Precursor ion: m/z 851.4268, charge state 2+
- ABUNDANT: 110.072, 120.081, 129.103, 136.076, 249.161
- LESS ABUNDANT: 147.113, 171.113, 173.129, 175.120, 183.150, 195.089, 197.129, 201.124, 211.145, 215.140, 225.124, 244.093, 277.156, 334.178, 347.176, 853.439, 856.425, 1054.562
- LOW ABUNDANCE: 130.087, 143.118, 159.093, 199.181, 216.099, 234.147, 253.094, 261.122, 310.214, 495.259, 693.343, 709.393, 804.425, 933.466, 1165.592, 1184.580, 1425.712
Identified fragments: y1 at 147.113, y2 at 234.147, y4 at 495.259, y6 at 709.393, y9 at 1054.562, y13 at 1425.712, b2 at 277.156, b3 at 334.178, y1-18 at 129.103, y1-17 at 130.087, y10-17 at 1165.592, a2 at 249.161, int LG-28 at 143.118, int LG at 171.113, int TL-18 at 197.129, int TL at 215.140, int DQ-28 at 216.099, int DQ at 244.093, imm. F at 120.081, imm. Y at 136.076
Candidate sequences: {"YLGADQPTFTLNFSK": 0.99}
Modified residues: none | Chemical formula: C79H116N18O24 | Monoisotopic mass: 1700.8410 Da | Precursor mass error: -1.1 ppm | Share of listed intensity explained: 61% | Bond coverage: 7 of 14 | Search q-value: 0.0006 | Precursor neutral mass: 1700.839 Da

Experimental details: The digesting enzyme was trypsin. Acquired with HCD fragmentation.